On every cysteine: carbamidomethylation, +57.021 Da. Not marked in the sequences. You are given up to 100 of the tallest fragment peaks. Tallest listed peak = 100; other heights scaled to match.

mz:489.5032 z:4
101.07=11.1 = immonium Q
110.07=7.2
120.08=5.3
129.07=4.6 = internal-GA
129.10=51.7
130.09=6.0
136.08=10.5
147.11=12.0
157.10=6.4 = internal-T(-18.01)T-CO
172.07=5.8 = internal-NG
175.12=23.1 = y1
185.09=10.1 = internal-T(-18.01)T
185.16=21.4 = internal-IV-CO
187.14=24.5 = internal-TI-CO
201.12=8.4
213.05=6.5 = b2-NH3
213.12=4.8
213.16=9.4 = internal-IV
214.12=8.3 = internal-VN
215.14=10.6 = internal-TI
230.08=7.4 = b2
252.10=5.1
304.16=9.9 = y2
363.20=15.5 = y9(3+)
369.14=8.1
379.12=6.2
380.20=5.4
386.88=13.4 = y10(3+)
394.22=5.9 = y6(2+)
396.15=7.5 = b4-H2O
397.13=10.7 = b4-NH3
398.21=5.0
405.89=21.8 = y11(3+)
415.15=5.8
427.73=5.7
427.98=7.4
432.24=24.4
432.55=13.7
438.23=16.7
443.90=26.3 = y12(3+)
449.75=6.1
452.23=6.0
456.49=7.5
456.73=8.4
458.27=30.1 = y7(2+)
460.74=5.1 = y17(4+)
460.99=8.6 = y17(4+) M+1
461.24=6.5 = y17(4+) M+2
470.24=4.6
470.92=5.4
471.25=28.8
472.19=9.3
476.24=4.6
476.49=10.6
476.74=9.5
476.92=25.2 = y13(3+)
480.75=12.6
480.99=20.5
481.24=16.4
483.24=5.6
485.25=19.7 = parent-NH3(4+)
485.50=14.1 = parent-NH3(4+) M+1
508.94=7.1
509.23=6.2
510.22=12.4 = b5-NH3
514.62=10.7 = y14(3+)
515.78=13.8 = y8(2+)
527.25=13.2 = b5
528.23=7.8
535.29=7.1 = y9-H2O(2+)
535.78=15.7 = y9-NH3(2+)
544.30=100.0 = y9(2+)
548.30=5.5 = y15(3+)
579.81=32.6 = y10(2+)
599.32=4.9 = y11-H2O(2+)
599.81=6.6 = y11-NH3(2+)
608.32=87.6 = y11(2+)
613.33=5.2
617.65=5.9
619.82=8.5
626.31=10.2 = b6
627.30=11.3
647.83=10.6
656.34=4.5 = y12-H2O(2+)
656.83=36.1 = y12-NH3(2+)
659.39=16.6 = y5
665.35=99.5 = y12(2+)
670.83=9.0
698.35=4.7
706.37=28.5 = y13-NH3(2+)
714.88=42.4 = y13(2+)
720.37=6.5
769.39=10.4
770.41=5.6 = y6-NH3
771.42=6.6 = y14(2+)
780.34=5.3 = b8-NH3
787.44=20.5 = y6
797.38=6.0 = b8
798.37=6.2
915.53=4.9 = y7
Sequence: DNT(-18.01)TIVNGAGDKQNIKER
Confidence in the match: low, 45%
Alternatives: DNTT(-18.01)IVNGAGDKQNIKER (low, 45%)
Protein match: Chaperonin GroEL (groL, A0A139LU47)
Protein's organism: Bacteroides intestinalis
Precursor neutral mass: 1953.984 Da

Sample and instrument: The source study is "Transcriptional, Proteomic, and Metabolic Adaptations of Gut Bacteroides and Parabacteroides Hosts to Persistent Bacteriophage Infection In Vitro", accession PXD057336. Enzyme used for proteolysis: trypsin. The instrument in this experiment was Orbitrap Exploris 480; ions were fragmented by HCD.